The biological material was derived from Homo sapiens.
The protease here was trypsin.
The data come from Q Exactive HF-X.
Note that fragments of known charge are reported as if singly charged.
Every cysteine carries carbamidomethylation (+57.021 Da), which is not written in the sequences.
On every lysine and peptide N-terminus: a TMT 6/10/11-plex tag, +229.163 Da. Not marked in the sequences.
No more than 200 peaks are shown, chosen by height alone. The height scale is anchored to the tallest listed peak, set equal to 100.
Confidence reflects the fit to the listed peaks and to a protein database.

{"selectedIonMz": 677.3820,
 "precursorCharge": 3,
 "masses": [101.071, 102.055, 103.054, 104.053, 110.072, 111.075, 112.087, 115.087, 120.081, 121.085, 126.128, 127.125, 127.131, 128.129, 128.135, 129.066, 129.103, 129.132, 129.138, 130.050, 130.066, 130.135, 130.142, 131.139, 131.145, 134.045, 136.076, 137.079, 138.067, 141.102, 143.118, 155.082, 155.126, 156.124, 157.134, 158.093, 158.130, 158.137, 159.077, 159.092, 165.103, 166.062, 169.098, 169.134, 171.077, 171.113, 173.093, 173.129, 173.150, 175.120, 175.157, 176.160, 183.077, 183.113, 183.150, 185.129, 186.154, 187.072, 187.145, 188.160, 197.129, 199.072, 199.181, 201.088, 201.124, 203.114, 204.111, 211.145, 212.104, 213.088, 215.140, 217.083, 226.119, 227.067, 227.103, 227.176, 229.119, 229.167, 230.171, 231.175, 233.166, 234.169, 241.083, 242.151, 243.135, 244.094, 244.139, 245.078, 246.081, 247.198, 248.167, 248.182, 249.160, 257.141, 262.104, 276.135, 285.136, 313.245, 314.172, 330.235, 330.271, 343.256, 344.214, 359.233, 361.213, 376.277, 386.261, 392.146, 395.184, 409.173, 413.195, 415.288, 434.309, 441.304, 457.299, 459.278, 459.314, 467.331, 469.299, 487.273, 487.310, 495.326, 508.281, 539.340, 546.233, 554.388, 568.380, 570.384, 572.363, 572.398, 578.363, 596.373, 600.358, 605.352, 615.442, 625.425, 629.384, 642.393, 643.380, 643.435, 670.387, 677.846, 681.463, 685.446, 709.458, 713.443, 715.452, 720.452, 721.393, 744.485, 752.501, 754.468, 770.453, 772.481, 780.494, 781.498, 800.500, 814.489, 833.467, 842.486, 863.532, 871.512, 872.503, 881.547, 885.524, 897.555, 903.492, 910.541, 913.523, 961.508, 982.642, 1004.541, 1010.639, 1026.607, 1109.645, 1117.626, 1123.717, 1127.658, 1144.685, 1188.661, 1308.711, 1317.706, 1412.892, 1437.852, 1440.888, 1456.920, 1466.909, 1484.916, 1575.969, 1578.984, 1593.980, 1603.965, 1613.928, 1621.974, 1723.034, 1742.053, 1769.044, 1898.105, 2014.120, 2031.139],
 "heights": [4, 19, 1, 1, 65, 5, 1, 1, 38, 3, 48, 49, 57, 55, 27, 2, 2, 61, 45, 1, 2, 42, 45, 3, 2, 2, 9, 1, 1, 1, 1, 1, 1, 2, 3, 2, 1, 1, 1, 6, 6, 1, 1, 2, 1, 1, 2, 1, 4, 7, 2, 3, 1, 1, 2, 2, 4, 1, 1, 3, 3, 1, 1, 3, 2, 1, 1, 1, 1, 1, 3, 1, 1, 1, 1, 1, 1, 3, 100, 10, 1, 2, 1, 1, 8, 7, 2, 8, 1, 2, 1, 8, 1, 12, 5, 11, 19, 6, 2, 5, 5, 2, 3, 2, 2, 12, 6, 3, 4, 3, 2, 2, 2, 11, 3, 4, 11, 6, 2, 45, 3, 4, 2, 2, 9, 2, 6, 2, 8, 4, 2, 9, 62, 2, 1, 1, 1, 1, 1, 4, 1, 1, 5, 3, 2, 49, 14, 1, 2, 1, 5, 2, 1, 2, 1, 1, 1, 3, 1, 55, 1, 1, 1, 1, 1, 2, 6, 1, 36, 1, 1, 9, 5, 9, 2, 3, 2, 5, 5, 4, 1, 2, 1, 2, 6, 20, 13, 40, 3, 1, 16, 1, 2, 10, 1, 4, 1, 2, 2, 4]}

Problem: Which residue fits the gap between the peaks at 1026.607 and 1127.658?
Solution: That is a gap of 101.051, so it matches threonine (T) (residue mass 101.048).

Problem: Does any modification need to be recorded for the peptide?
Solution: No modifications to list.

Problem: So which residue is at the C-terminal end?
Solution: Aspartate, written D.

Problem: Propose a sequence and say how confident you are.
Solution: QELLEALTKHFQD (confidence 0.99)

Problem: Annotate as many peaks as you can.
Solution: 230.171 [whole tag], 110.072 [immonium H], 600.358 [b3+], 129.132 [reporter], 127.131 [reporter], 128.129 [reporter], 842.486 [b5+], 713.443 [b4+], 127.125 [reporter], 126.128 [reporter], 487.273 [b2+], 129.138 [reporter], 130.142 [reporter], 130.135 [reporter], 1484.916 [b9+], 120.081 [immonium F], 913.523 [b6+], 128.135 [reporter], 1456.920 [a9+], 285.136 [HF internal], 102.055 [immonium E], 1593.980 [a10+], 1466.909 [b9-H2O+], 257.141 [HF-CO internal], 459.314 [TK internal], 441.304 [TK-H2O internal], 276.135 [FQ internal], 1621.974 [b10+], 231.175 [whole tag 13C], 546.233 [y4+], 1004.541 [y6+], 596.373 [TKH internal], 1026.607 [b7+], 243.135 [EL internal], 245.078 [y2-NH3+], 572.363 [a3+], 244.094 [y2-H2O+], 903.492 [y5+], 467.331 [KH-CO internal], 330.235 [a1+], 1127.658 [b8+], 262.104 [y2+], 111.075 [immonium H 13C], 459.278 [a2+], 495.326 [KH internal], 643.435 [ALTK internal], 1188.661 [y8+], 101.071 [immonium Q], 572.398 [LTK internal], 814.489 [a5+], 215.140 [LT internal], 392.146 [y3-NH3+], 157.134 [AL-CO internal], 131.139 [reporter], 121.085 [immonium F 13C], 201.088 [EA internal], 1117.626 [y7+], 409.173 [y3+], 685.446 [a4+], 197.129 [LT-H2O internal], 131.145 [reporter], 578.363 [TKH-H2O internal], 1109.645 [b8-H2O+], 134.045 [y1+], 554.388 [LTK-H2O internal], 244.139 [EL internal 13C], 173.093 [EA-CO internal], 413.195 [HFQ internal], 709.458 [LTKH internal], 314.172 [LEA internal], 1317.706 [y9+], 185.129 [AL internal], 770.453 [KHFQ internal], 183.077 [EA-H2O internal], 1603.965 [b10-H2O+], 1769.044 [b11+], 246.081 [y2-NH3+ 13C], 187.145 [LT-CO internal], 199.181 [LL-CO internal], 642.393 [KHF internal], 885.524 [a6+], 227.176 [LL internal]

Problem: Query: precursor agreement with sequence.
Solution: Calculated m/z 677.3823 implies an error of -0.4 ppm.

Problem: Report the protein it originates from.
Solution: X-ray repair cross-complementing protein 6 (XRCC6, P12956), residues 597 to 609.

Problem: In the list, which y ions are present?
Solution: y1, y2, y3, y4, y5, y6, y7, y8 and y9.

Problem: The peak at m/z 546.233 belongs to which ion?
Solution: m/z 546.233 is assigned as y4+, that is, the last 4 residues (HFQD), charge 1+.